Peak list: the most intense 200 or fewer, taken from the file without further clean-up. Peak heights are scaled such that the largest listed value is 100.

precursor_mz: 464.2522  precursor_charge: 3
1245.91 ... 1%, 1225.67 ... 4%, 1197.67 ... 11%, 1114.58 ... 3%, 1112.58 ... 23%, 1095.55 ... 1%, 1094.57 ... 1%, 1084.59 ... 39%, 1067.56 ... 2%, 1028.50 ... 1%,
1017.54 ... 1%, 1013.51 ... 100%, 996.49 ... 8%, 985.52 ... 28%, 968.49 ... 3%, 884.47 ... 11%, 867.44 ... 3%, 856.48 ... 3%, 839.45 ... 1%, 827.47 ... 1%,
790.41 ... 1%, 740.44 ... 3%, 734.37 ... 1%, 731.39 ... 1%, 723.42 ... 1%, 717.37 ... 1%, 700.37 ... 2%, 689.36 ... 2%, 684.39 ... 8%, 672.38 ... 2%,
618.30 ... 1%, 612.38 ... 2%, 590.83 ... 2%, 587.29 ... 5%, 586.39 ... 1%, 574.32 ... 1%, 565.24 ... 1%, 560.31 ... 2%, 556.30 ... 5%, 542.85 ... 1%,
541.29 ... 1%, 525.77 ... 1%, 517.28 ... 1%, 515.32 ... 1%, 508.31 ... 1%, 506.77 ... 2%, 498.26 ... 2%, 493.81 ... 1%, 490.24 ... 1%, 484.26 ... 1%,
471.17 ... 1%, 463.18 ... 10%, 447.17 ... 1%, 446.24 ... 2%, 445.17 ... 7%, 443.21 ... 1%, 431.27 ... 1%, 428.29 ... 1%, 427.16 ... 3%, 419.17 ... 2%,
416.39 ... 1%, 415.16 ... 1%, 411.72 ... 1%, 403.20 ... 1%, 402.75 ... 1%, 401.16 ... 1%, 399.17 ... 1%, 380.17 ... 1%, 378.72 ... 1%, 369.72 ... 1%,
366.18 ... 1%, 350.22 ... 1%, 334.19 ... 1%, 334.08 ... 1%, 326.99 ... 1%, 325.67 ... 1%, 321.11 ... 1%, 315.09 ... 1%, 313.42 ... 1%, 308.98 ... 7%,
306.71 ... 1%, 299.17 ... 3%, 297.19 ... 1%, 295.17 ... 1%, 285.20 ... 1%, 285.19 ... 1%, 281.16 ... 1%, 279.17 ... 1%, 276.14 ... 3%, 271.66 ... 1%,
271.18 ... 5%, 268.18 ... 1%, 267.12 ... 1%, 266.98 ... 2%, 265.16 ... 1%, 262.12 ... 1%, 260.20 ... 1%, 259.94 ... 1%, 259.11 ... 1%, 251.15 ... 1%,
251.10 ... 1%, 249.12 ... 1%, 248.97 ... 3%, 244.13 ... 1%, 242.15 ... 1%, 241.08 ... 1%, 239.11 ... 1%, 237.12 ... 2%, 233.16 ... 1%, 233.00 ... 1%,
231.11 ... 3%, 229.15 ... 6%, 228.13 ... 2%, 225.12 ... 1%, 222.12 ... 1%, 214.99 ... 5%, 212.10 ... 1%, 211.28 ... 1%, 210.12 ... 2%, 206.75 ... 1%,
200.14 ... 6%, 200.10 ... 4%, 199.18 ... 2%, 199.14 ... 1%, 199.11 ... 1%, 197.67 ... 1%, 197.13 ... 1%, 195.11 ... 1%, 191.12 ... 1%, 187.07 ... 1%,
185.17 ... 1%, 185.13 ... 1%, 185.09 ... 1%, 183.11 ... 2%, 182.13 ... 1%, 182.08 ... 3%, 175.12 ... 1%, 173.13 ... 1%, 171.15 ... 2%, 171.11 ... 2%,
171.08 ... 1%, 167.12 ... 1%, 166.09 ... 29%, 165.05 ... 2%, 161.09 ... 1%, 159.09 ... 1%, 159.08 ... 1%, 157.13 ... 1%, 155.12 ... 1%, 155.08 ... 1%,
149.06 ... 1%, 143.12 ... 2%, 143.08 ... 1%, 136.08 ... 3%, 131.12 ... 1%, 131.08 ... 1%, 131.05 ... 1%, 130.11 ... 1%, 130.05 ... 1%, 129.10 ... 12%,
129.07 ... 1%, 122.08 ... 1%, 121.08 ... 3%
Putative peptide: KRQRDAEEVIF
Confidence in the match: high
Chemical formula: C60H99N19O19 | Error: -1.2 ppm | Backbone bonds with an ion: 7 of 10 | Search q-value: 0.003 | Source protein: Phosphatidate cytidylyltransferase, mitochondrial (Y71F9B.2, Q9N4G7) | Precursor neutral mass: 1389.735 Da
Labelled peaks:
* 166.09 = y(1)+
* 279.17 = y(2)+
* 285.20 = b(2)+
* 285.19 = b(4)++
* 684.39 = b(5)+
* 884.47 = b(7)+
* 1013.51 = b(8)+
* 1112.58 = b(9)+
* 1225.67 = b(10)+
* 268.18 = b(2)-NH3+
* 334.19 = b(5)-NH3++
* 867.44 = b(7)-NH3+
* 996.49 = b(8)-NH3+
* 498.26 = b(8)-H2O++
* 1094.57 = b(9)-H2O+
* 1095.55 = b(9)-NH3+
* 856.48 = a(7)+
* 985.52 = a(8)+
* 1084.59 = a(9)+
* 1197.67 = a(10)+
* 159.08 = int. DA-CO
* 187.07 = int. DA

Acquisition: The analysed material came from Caenorhabditis elegans. Sample details: strain: syp-4::ha(ie29); gfp::cosa-1(meIs8); genotype: HA-tagged SYP-4, GFP-tagged COSA-1; material: meiotic nuclei from germline; time: young adult (48 hours after L1); medium: peptone-enriched nematode growth medium with E. coli OP50; treatment: bait: anti-HA antibody (SYP-4::HA); extract: anti-HA immunoprecipitation, in-gel digestion. The digestion used chymotrypsin.